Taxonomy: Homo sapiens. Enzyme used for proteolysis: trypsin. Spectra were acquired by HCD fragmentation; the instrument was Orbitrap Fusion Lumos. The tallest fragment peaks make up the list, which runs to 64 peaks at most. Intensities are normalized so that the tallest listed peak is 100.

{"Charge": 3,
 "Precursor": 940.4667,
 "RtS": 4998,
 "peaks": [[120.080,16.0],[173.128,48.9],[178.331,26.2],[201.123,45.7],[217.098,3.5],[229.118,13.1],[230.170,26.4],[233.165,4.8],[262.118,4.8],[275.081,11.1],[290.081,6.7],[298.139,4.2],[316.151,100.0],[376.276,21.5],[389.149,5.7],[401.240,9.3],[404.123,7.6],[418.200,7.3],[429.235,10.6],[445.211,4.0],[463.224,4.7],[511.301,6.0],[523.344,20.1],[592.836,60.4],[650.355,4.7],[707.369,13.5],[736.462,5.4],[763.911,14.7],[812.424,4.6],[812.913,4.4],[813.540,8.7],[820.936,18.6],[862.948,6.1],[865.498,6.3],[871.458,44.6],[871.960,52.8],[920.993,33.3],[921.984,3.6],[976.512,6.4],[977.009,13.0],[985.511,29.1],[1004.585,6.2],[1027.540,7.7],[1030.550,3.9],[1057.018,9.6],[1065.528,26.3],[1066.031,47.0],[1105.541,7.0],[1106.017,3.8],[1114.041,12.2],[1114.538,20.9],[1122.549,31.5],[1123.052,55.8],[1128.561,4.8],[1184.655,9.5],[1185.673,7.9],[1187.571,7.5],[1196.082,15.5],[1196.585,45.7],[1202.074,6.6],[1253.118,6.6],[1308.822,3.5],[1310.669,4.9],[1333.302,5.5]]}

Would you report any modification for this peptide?
Affirmative: carbamidomethylation on C7 and a TMT 6/10/11-plex tag on K21.

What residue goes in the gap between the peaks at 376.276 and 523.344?
gap=147.068; residue=phenylalanine (F); residue mass=147.068

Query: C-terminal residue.
Lysine (K)

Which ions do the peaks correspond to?
imm F (120.080) | a(2)+ (173.128) | b(2)+ (201.123) | LD internal (229.118) | tag ion (230.170) | FN internal (262.118) | NC[Carbamidomethyl] internal (275.081) | C[Carbamidomethyl]E internal (290.081) | b(3)-H2O+ (298.139) | b(3)+ (316.151) | y(1)+ (376.276) | C[Carbamidomethyl]EV internal (389.149) | a(4)+ (401.240) | NC[Carbamidomethyl]E internal (404.123) | b(4)+ (429.235) | y(6)++ (511.301) | y(2)+ (523.344) | y(7)++ (592.836) | y(8)++ (650.355) | y(9)++ (707.369) | y(4)+ (736.462) | y(10)++ (763.911) | y(11)-NH3++ (812.424) | y(11)++ (820.936) | y(12)-NH3++ (862.948) | y(5)+ (865.498) | y(12)++ (871.458) | y(12)++ M+1 (871.960) | y(13)++ (920.993) | y(14)-H2O++ (976.512) | y(14)-H2O++ M+1 (977.009) | y(14)++ (985.511) | y(15)-NH3++ (1057.018) | y(15)++ (1065.528) | y(15)++ M+1 (1066.031) | y(16)-NH3++ (1114.041) | y(16)-NH3++ M+1 (1114.538) | y(16)++ (1122.549) | y(16)++ M+1 (1123.052) | y(7)+ (1184.655) | y(17)-NH3++ (1187.571) | y(17)++ (1196.082)

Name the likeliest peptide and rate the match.
SLDLFNC[Carbamidomethyl]EVTNLNDYRENVFK[TMT6plex], 99%

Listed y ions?
y1, y2, y4, y5, y6, y7, y8, y9, y10, y11, y12, y13, y14, y15, y16 and y17.

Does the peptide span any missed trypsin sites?
Yes, 1: after R16.

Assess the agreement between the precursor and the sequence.
Expected m/z 940.4672; deviation -0.6 ppm.